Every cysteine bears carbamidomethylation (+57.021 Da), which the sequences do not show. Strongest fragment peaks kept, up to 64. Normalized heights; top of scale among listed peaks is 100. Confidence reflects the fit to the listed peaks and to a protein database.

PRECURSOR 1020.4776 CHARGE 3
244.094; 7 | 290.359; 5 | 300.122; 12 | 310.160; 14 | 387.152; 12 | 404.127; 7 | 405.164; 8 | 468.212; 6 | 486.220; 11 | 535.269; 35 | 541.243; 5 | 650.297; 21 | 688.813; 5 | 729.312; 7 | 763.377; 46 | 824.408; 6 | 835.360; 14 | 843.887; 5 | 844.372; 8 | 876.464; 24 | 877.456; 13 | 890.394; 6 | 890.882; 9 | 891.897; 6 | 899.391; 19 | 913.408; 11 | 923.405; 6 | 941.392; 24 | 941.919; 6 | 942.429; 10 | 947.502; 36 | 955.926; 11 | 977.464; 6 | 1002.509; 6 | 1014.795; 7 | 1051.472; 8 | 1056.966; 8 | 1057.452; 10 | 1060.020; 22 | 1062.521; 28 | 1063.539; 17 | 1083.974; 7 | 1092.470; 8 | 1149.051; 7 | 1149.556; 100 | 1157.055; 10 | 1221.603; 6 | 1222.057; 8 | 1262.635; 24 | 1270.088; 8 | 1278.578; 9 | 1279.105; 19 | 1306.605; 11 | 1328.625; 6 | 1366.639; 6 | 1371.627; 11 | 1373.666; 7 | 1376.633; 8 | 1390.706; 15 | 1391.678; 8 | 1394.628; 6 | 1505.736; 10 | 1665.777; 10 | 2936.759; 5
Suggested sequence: TSESVNEGHPDKICDQISDAILDSCLR
Posterior probability: 99%
Close rivals: none
Elemental formula: C124H203N37O49S2
Mass error: +4.5 ppm
Cleavages seen: 17 of 26
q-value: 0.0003
Measured neutral mass: 3058.411 Da
Order not fixed by the main ion series: T1-E3, N6-E7, G8-H9, P10-I13, C25-R27
Assignments: 244.09 (NE internal); 300.12 (b3-H2O); 387.15 (b4-H2O); 404.13 (CDQ internal); 405.16 (b4); 486.22 (b5-H2O); 535.27 (y4); 650.30 (y5); 688.81 (b13-H2O++); 729.31 (b7-H2O); 763.38 (y6); 835.36 (b15++); 876.46 (y7); 890.39 (b16-H2O++); 890.88 (b16-NH3++); 899.39 (b16++); 913.41 (a9); 941.39 (b9); 947.50 (y8); 955.93 (b17++); 1014.80 (p-NH3+++); 1056.97 (b19++); 1060.02 (y18++); 1062.52 (y9); 1083.97 (b20-NH3++); 1092.47 (b20++); 1149.56 (y10); 1157.06 (y20++); 1262.64 (y11); 1270.09 (y22-NH3++); 1278.58 (y22++); 1306.61 (b24++); 1371.63 (y24++); 1373.67 (y12-NH3); 1376.63 (b13-H2O); 1390.71 (y12); 1394.63 (b13); 1505.74 (y13); 1665.78 (y14)

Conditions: Sample conditions: organism: Plasmodium falciparum; strain: NF54; extract: streptavidin pull-down of biotinylated proteins; method: nanoLC-MS/MS Orbitrap Exploris 480 DDA positive mode. Cleavage enzyme: trypsin. Acquired with HCD fragmentation.